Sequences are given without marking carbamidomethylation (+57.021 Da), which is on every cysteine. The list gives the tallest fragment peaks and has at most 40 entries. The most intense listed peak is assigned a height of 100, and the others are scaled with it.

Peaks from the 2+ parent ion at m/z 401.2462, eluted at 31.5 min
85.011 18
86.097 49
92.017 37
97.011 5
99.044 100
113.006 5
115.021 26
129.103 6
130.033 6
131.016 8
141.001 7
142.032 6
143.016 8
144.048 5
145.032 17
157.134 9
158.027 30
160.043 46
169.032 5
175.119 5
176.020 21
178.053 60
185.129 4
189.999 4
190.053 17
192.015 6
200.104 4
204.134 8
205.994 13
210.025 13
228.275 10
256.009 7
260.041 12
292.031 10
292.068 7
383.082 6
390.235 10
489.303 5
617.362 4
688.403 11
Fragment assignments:
y2 +GK 204.134
y4 +SV 390.235
y5 +V 489.303
y6 +Q 617.362
y7 +A 688.403
b2 +IA 185.129
y1-H2O 129.103
a2 157.134
immonium L/I 86.097
What it could be:
- IAQVSVGK, 0.85
- another sequence or form, 0.15
PTMs: none | Monoisotopic mass: 800.4756 Da | Error: +2.8 ppm | Share of listed intensity explained: 17% | Residues the ladder does not order: S5-V6, G7-K8

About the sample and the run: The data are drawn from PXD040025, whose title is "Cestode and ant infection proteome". Taxon: Temnothorax nylanderi. Peptides were produced with trypsin as the protease. These are HCD spectra acquired on Q Exactive HF.